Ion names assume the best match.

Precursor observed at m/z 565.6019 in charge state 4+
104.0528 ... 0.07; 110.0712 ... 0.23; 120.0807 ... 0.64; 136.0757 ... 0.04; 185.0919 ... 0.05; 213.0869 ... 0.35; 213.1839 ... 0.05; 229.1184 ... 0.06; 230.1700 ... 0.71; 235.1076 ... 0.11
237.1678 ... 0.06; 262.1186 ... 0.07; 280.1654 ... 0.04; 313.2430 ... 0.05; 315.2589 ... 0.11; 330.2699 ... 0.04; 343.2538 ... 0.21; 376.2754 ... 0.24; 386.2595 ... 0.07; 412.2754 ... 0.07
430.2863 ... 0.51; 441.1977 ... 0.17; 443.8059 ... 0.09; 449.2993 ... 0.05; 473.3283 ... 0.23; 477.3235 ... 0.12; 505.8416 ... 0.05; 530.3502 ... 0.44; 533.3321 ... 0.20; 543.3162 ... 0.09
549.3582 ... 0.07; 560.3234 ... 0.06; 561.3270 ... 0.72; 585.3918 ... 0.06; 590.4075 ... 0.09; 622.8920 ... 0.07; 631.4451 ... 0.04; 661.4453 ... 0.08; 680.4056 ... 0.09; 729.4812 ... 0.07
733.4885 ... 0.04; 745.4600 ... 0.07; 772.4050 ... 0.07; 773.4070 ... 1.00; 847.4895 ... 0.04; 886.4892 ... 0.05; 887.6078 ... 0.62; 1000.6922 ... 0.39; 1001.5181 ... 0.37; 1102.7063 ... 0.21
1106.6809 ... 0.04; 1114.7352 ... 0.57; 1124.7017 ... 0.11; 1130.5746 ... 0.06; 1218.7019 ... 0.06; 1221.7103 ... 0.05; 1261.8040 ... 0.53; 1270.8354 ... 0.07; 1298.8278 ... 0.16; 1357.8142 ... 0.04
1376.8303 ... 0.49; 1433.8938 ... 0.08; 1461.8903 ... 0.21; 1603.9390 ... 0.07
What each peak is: 376.2754 y1, 477.3235 y2, 590.4075 y3, 661.4453 y4, 343.2538 b1, 1102.7063 b6, 1298.8278 b8, 1461.8903 b9, 315.2589 a1, 1270.8354 a8, 1433.8938 a9, 104.0528 M immonium, 110.0712 H immonium, 136.0757 Y immonium, 230.1700 tag ion
Candidates:
1. [TMT6plex]-LLSMAK[TMT6plex]PVYHAITK[TMT6plex] (prob. 90%)
2. [TMT6plex]-LSLMAK[TMT6plex]PVYHAITK[TMT6plex] (prob. 5%)
Formula: C97[13C]12H182N21[15N]3O24S
Monoisotopic mass: 2258.3793 Da
Cleavages seen: 8 of 13
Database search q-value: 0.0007
Protein match: U5 small nuclear ribonucleoprotein 200 kDa helicase (SNRNP200, O75643)
Position in protein: 1539-1552
Species: Homo sapiens
Precursor neutral mass: 2258.378 Da

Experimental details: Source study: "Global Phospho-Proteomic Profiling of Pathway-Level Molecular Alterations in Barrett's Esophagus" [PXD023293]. Sample origin: Homo sapiens. The sample: material: esophageal biopsy; multiplexed: Barrett's esophagus, paired adjacent normal and non-Barrett's control biopsies. Proteolysis: trypsin. The experiment used Q Exactive HF-X as its mass spectrometer. The peak lists were processed by MaxQuant, which moves fragments of known charge to their 1+ m/z.